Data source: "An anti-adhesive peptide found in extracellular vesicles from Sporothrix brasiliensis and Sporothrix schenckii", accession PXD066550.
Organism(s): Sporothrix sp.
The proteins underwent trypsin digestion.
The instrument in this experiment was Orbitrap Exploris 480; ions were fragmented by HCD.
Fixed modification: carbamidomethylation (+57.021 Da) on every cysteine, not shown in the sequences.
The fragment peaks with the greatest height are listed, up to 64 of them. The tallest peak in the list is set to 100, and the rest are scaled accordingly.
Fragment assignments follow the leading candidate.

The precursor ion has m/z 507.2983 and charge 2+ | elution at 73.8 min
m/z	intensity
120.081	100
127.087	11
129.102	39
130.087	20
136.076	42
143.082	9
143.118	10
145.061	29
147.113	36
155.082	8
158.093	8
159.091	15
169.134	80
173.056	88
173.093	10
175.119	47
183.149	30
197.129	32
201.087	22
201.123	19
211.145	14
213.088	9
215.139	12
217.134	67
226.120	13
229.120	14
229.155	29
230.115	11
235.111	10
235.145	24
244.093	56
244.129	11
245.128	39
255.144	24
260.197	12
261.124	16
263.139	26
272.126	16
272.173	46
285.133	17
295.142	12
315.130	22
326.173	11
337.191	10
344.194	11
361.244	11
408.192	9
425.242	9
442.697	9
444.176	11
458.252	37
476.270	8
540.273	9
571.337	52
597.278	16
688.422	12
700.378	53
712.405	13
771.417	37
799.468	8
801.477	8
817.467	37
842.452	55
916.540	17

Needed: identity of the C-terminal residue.
K (lysine).

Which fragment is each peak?
147.11 y1; 260.20 y2; 361.24 y3; 476.27 y4; 688.42 y6; 817.47 y7; 916.54 y8; 197.13 b2; 326.17 b3; 425.24 b4; 129.10 y1-H2O; 130.09 y1-NH3; 571.34 y5-H2O; 799.47 y7-H2O; 169.13 a2

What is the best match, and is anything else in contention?
PVEVLDTIK
Reliability: very strong

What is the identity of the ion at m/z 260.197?
m/z 260.197 corresponds to y2, i.e. the last 2 residues (IK), charge 1+.